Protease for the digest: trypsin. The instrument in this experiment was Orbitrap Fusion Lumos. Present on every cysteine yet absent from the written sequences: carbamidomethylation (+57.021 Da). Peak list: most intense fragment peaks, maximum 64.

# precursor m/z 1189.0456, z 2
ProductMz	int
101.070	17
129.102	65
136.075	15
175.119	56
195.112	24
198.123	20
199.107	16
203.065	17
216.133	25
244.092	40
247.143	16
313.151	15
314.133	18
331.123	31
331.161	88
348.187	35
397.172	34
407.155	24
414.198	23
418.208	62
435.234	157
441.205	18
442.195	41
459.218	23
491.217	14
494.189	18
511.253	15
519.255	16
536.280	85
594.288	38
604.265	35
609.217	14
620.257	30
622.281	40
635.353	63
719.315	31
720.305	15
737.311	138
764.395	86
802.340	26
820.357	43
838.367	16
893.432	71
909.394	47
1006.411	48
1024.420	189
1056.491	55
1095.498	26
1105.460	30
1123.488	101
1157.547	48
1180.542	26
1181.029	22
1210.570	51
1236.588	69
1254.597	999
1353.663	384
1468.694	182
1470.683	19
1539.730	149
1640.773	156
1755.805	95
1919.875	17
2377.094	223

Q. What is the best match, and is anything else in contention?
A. {"KSDQYDTADVPTYEEVTPYR": "very strong"}

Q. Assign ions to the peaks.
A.
  101.070 immonium Q
  136.075 immonium Y
  175.119 y1
  198.123 b2-H2O
  199.107 b2-NH3
  203.065 int SD
  216.133 b2
  244.092 int DQ
  313.151 b3-H2O
  314.133 b3-NH3
  331.123 int SDQ
  331.161 b3
  407.155 int DQY
  418.208 y3-NH3
  435.234 y3
  441.205 b4-H2O
  442.195 b4-NH3
  459.218 b4
  494.189 int SDQY
  519.255 y4-NH3
  536.280 y4
  594.288 a5
  604.265 b5-H2O
  620.257 int PTYEE
  622.281 b5
  635.353 y5
  737.311 b6
  764.395 y6
  820.357 b7-H2O
  838.367 b7
  893.432 y7
  909.394 b8
  1006.411 b9-H2O
  1024.420 b9
  1056.491 y8
  1095.498 a10
  1123.488 b10
  1157.547 y9
  1180.542 precursor-NH3^2
  1236.588 y10-H2O
  1254.597 y10
  1353.663 y11
  1468.694 y12
  1539.730 y13
  1640.773 y14
  1755.805 y15
  2377.094 precursor

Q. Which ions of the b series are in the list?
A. b2, b3, b4, b5, b6, b7, b8, b9 and b10.

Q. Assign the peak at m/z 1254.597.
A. The signal at m/z 1254.597 corresponds to y10, namely the last 10 residues (PTYEEVTPYR), charge 1+.

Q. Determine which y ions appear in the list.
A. y1, y3, y4, y5, y6, y7, y8, y9, y10, y11, y12, y13, y14 and y15.

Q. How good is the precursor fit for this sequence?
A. Taking 1189.0452 as the calculated m/z, the error equals +0.4 ppm.